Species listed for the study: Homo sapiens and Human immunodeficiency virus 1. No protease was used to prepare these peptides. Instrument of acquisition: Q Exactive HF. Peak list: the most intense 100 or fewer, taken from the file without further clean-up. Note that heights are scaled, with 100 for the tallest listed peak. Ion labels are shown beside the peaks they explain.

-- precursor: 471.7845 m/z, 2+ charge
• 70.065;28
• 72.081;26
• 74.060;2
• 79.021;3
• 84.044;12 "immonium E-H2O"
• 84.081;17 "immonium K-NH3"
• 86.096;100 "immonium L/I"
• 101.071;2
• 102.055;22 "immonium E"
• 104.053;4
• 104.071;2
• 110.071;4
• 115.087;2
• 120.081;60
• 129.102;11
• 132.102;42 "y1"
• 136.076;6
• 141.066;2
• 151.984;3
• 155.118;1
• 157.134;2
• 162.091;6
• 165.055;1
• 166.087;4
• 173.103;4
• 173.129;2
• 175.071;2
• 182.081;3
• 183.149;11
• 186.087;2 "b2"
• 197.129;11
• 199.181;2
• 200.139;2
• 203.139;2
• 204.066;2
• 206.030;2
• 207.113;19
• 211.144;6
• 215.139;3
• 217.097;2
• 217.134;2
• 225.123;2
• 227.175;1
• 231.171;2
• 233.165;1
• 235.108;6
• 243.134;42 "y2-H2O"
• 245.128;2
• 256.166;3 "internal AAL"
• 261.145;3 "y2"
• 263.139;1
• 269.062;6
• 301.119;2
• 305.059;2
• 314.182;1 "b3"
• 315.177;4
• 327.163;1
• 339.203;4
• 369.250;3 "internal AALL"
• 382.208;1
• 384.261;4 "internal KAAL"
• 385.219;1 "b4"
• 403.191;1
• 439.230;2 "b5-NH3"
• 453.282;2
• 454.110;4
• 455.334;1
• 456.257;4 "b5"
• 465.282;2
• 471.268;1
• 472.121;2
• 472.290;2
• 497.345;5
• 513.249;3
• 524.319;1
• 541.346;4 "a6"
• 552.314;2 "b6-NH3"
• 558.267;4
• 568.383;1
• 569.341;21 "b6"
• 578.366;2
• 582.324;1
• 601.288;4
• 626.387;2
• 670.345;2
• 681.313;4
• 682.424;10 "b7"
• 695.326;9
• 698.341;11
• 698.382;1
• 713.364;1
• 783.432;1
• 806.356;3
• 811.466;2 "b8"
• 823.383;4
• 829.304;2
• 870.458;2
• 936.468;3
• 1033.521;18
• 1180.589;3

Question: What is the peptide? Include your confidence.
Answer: NAKAALLEL (high, 99%)